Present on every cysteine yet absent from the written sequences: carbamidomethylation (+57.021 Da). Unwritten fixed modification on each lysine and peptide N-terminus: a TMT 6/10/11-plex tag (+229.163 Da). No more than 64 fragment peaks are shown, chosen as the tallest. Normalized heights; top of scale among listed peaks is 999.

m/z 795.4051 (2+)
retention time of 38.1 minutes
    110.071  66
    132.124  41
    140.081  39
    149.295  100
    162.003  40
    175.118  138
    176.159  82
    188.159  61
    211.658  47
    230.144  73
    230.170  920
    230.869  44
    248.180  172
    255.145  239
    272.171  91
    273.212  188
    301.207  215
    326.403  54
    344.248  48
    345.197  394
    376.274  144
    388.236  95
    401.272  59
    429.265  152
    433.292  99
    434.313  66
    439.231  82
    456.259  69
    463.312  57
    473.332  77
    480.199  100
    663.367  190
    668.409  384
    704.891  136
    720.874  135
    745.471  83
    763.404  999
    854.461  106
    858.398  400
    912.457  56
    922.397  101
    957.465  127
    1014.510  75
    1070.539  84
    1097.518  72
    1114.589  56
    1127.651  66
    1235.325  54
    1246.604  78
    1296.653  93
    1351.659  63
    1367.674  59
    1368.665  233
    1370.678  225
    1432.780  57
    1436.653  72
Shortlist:
1. AQM(+15.99)CADVLPSPR 0.99
Formula: C63[13C]4H113N18[15N]O21S2
Monoisotopic mass: 1588.7904 Da
Precursor error: +3.3 ppm
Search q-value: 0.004
Precursor neutral mass: 1588.796 Da
Stretches of unproven order: C4-D6, V7-L8, P9-S10
Explained peaks: 175.118 [y1]; 230.170 [intact tag]; 255.145 [y2-NH3]; 272.171 [y2]; 273.212 [a1]; 301.207 [b1]; 401.272 [a2]; 429.265 [b2]; 439.231 [y4-NH3]; 456.259 [y4]; 668.409 [y6]; 763.404 [prec-CH4SO++]; 858.398 [b6-CH4SO]; 922.397 [b6]; 957.465 [b7-CH4SO]; 1014.510 [y9]

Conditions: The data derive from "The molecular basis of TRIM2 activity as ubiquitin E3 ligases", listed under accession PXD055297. The study's record names Homo sapiens and Mus musculus. Conditions of this sample: method: TMT isobaric labelling, high pH reversed-phase fractionation, nanoLC-MS/MS DDA; fraction: fraction 10. Enzyme used for proteolysis: trypsin. Fragmentation method: HCD.